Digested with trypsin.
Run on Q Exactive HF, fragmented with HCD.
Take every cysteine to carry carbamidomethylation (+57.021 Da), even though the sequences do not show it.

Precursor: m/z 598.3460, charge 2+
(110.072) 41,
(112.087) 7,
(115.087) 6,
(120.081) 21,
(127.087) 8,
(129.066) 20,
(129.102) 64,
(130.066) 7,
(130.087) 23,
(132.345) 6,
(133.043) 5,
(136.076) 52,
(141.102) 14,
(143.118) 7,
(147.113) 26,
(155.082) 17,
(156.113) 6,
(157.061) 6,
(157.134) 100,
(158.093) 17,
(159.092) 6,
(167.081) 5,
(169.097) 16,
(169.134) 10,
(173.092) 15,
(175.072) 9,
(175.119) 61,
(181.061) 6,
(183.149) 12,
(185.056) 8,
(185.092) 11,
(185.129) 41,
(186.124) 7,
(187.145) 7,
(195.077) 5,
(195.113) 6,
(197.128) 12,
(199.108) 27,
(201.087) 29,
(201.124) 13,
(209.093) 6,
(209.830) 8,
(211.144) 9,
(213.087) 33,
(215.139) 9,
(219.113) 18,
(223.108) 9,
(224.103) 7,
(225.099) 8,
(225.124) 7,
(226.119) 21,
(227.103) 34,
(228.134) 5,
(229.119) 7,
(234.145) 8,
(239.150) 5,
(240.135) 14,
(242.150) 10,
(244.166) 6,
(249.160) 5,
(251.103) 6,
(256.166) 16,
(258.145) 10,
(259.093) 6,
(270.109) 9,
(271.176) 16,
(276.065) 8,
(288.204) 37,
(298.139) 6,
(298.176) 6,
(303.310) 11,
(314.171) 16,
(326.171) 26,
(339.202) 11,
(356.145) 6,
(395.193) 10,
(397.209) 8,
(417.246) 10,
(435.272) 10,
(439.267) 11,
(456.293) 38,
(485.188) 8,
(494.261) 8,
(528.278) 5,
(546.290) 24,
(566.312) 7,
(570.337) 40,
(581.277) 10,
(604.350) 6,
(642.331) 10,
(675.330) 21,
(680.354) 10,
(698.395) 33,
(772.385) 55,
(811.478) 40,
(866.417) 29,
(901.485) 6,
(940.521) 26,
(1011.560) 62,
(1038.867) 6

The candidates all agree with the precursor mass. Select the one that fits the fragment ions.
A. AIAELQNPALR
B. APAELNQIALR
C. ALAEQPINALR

Option: A; peptide: AIAELQNPALR.

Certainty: secure, 99%
Annotation: 112.087 [imm. R-NH3], 157.134 [a2+], 158.093 [y1-NH3+], 175.119 [y1+], 185.129 [b2+], 256.166 [b3+], 271.176 [y2-NH3+], 288.204 [y2+], 314.171 [internal-IAE], 439.267 [y4-NH3+], 456.293 [y4+], 570.337 [y5+], 698.395 [y6+], 811.478 [y7+], 940.521 [y8+], 1011.560 [y9+]